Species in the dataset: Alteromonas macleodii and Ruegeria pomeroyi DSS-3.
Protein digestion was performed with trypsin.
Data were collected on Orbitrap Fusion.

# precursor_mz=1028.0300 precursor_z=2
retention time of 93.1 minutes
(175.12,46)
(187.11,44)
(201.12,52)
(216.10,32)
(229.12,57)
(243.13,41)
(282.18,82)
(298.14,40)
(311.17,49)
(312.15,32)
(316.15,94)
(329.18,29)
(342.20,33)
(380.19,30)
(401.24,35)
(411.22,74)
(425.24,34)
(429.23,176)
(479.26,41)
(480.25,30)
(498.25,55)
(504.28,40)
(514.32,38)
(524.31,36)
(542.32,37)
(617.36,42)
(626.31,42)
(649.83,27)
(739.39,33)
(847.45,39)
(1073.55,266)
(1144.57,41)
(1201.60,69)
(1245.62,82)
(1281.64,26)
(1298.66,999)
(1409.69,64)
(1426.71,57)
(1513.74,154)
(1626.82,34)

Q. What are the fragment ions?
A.
175.12,y1
504.28,y4
617.36,y5
847.45,y7
1073.55,y9
1144.57,y10
1201.60,y11
1298.66,y12
649.83,y12^2
1426.71,y13
1513.74,y14
201.12,b2
429.23,b4
542.32,b5
1281.64,y12-NH3
1409.69,y13-NH3
282.18,b3-H2O
411.22,b4-H2O
524.31,b5-H2O
739.39,b7-H2O
401.24,a4
514.32,a5
187.11,internal-SV
216.10,internal-SQ
229.12,internal-VE
243.13,internal-EL
298.14,internal-APE
311.17,internal-LSQ-H2O
316.15,internal-SVE
329.18,internal-LSQ
342.20,internal-VEL

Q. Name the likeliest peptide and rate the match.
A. LSVELSQPGAPETEITVER
Reliability: secure, 99%
Other candidates: nothing close

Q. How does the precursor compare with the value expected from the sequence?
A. The calculated value is m/z 1028.0339, and the resulting error is -3.8 ppm.

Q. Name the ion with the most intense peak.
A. The ion y12 gives the peak at m/z 1298.66; it corresponds to the last 12 residues (PGAPETEITVER), charge 1+.